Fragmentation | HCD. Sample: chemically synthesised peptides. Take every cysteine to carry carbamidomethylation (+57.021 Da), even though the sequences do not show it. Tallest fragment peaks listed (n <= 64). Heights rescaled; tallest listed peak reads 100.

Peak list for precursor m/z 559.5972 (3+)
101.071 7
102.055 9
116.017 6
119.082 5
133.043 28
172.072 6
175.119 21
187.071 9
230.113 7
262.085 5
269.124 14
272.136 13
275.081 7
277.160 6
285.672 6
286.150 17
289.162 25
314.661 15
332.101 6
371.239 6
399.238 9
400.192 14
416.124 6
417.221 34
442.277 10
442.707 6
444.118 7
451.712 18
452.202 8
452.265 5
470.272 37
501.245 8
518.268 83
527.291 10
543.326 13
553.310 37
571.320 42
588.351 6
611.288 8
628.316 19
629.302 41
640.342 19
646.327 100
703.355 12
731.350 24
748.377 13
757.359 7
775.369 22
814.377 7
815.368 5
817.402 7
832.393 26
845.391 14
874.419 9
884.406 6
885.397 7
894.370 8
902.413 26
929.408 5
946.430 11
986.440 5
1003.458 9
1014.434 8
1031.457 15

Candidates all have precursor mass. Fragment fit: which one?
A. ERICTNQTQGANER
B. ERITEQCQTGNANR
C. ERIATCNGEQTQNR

It is C, ERIATCNGEQTQNR. Match counts for b and y ions: 7 for A, 4 for B and 17 for C.

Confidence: very strong
What each peak is:
y1	175.119
y2	289.162
y3	417.221
y4	518.268
y5	646.327
y6	775.369
y7	832.393
y8	946.430
b2	286.150
b3	399.238
b4	470.272
b5	571.320
b6	731.350
b7	845.391
b8	902.413
b8(2+)	451.712
b9	1031.457
y2-17	272.136
y3-17	400.192
y4-17	501.245
y5-18	628.316
y5-17	629.302
y5-18(2+)	314.661
y6-18	757.359
y7-18	814.377
y7-17	815.368
y8-17	929.408
b2-17	269.124
b4-18	452.265
b5-18	553.310
b5-18(2+)	277.160
b8-18	884.406
b8-17	885.397
b8-18(2+)	442.707
b9-17	1014.434
a1	102.055
a3	371.239
a4	442.277
a5	543.326
a6	703.355
a7	817.402
a8	874.419
a9	1003.458
int. NG	172.072
int. GE	187.071
int. QT	230.113
int. TC	262.085
int. CN	275.081
int. CNG	332.101
immonium Q	101.071
immonium C(cam)	133.043